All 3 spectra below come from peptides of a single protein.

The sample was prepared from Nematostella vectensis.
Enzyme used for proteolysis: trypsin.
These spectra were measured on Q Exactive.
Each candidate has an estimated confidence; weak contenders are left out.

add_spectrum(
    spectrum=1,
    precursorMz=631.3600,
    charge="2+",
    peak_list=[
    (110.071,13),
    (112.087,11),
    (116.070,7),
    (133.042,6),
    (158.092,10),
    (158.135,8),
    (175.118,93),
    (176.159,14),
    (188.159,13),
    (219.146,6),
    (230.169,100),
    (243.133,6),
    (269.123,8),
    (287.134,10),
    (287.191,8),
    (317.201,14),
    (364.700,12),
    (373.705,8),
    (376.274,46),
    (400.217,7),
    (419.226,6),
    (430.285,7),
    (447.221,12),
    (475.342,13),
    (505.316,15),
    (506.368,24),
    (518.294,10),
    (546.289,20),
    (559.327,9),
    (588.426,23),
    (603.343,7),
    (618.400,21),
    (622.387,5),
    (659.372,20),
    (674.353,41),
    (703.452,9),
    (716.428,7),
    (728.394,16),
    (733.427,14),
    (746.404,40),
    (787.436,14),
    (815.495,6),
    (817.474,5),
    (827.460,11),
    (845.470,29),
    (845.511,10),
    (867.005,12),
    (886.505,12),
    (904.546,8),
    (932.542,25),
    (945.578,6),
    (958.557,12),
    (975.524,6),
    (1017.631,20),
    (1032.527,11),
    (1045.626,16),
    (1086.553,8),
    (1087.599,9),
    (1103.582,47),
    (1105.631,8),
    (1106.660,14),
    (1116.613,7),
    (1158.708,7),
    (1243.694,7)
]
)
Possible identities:
1. [+229.1629]-GC[+57.0215]VLSVIER - very high
Matched peaks:
- tag ion, 230.169
- y1+, 175.118
- b5+, 746.404
- b6+, 845.470
- b4+, 659.372
- b3+, 546.289
- b5-H2O+, 728.394
- b7+, 958.557
- b2+, 447.221
- b6-H2O+, 827.460
- imm. R-NH3, 112.087
- y2-NH3+, 287.134
- y1-NH3+, 158.092
- a3+, 518.294
- b8+, 1087.599
- b1+, 287.191
- y6+, 716.428
- y5+, 603.343
- y3-NH3+, 400.217
- a2+, 419.226
- y7+, 815.495
- imm. C(cam), 133.042
- y8+, 975.524
- a6+, 817.474

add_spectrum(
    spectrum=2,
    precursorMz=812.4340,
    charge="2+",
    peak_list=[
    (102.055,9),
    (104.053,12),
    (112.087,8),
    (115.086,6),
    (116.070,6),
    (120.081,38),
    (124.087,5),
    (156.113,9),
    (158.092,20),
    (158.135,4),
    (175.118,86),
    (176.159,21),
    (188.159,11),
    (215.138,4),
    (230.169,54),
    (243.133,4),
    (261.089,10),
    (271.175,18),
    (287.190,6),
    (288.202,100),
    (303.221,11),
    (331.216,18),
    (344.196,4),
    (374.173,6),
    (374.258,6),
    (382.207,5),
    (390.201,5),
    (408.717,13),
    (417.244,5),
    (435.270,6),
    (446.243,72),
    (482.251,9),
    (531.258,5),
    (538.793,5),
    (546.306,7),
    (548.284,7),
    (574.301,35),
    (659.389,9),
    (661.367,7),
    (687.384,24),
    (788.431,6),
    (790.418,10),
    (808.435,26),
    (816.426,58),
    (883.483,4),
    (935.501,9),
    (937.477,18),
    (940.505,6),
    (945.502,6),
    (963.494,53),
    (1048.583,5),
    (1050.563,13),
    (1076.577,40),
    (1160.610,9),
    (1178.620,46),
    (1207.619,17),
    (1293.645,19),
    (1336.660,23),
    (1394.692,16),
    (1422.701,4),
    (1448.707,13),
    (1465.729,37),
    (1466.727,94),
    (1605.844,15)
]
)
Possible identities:
1. [+229.1629]-TDQIEFLMELR - very high
Matched peaks:
- y2+, 288.202
- y1+, 175.118
- b2+, 446.243
- b5+, 816.426
- tag ion, 230.169
- b6+, 963.494
- y9+, 1178.620
- b7+, 1076.577
- imm. F, 120.081
- b3+, 574.301
- y6+, 808.435
- b4+, 687.384
- b9+, 1336.660
- y1-NH3+, 158.092
- y10+, 1293.645
- y7+, 937.477
- y2-NH3+, 271.175
- b1+, 331.216
- b8+, 1207.619
- y8+, 1050.563
- imm. M, 104.053
- a1+, 303.221
- y6-H2O+, 790.418
- ME internal, 261.089
- a6+, 935.501
- imm. E, 102.055
- a4+, 659.389
- y9-H2O+, 1160.610
- imm. R-NH3, 112.087
- y5+, 661.367
- a3+, 546.306
- y4+, 548.284
- a5+, 788.431
- LME internal, 374.173
- y3+, 417.244
- y4-NH3+, 531.258
- a7+, 1048.583
- IEF internal, 390.201
- IE internal, 243.133
- IE-CO internal, 215.138

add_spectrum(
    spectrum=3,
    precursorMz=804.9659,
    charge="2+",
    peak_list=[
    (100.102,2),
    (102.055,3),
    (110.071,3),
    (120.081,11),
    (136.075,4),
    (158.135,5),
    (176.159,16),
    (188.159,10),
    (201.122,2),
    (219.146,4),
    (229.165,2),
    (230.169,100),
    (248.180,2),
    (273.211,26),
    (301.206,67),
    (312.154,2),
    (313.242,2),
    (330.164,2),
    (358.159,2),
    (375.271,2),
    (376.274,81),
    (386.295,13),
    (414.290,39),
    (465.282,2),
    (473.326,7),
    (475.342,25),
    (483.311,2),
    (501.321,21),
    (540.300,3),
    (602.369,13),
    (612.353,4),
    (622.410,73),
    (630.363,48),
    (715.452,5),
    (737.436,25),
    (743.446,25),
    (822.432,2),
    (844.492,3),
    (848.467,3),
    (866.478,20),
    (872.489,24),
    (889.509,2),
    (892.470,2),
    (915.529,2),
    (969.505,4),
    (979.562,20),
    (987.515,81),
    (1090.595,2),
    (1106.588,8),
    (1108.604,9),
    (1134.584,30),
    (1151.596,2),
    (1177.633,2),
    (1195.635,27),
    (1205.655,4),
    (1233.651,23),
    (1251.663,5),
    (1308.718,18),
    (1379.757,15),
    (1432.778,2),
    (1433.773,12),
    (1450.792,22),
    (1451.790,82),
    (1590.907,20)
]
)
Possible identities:
1. [+229.1629]-ALSELEDFVK[+229.1629] - very high
Matched peaks:
- tag ion, 230.169
- b7+, 987.515
- y1+, 376.274
- y3+, 622.410
- b1+, 301.206
- b4+, 630.363
- b2+, 414.290
- b8+, 1134.584
- y8+, 1195.635
- a1+, 273.211
- y4+, 737.436
- y2+, 475.342
- b5+, 743.446
- b6+, 872.489
- b9+, 1233.651
- b3+, 501.321
- y5+, 866.478
- y6+, 979.562
- y9+, 1308.718
- a2+, 386.295
- a4+, 602.369
- imm. F, 120.081
- y7+, 1108.604
- a8+, 1106.588
- a3+, 473.326
- a5+, 715.452
- b4-H2O+, 612.353
- a9+, 1205.655
- b7-H2O+, 969.505
- a6+, 844.492
- imm. E, 102.055
- y5-H2O+, 848.467
- y7-H2O+, 1090.595
- LSE internal, 330.164
- y8-H2O+, 1177.633
- LED internal, 358.159
- LS internal, 201.122
- b3-H2O+, 483.311
- LSE-H2O internal, 312.154

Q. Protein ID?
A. PCI domain-containing protein (NEMVEDRAFT_v1g20376, A7S347).

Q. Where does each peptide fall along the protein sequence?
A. ALSELEDFVK (73-82), TDQIEFLMELR (293-303), GCVLSVIER (388-396).

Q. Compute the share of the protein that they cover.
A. A total of 30 of 825 residues (4%).